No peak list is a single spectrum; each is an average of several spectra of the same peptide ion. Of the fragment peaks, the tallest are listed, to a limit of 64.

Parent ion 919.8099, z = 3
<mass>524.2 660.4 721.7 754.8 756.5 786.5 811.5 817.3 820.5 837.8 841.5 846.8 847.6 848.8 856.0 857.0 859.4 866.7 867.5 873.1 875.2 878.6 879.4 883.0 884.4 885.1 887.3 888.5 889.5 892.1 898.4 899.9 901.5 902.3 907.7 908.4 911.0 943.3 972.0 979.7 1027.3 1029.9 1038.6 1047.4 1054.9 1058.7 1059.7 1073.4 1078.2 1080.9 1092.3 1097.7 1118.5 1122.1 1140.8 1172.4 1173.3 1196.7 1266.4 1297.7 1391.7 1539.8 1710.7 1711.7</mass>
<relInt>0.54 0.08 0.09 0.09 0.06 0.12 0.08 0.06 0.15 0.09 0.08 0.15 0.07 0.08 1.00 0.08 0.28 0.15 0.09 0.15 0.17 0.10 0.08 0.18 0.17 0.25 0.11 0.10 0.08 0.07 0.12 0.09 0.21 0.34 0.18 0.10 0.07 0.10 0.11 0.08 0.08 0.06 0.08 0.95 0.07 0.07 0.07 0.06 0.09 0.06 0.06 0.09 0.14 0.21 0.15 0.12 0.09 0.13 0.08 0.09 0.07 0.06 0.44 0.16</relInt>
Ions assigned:
1047.4	y11
524.2	y11^2
1118.5	y12 +A
943.3	y20^2
1029.9	y22^2 +SS
1073.4	y23^2 +S
1122.1	y24^2 +P
786.5	b8
873.1	b9 +S
820.5	b17^2
1710.7	b18 +A
856.0	b18^2
754.8	b16-H2O^2
811.5	b17-H2O^2
846.8	b18-H2O^2
1172.4	b12 or y25^2
1711.7	b18 isotope
Candidates:
* SLNVTPSSSTPTPASVLAPPSSASLSSSK (confidence 90%)
Elemental formula: C117H197N31O45 | Calculated monoisotopic mass: 2756.4080 Da | Bond coverage: 7 of 28 | Protein: Protein kinase C-like 1 (pck1, P36582) | Organism: Schizosaccharomyces pombe | Residues whose order the peaks leave open: S1-T5, T10-L17, P19-K29

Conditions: The sample was taken from Schizosaccharomyces pombe. Ions fragmented via CID. Fragments were measured at unit resolution, so match them within 0.5 m/z.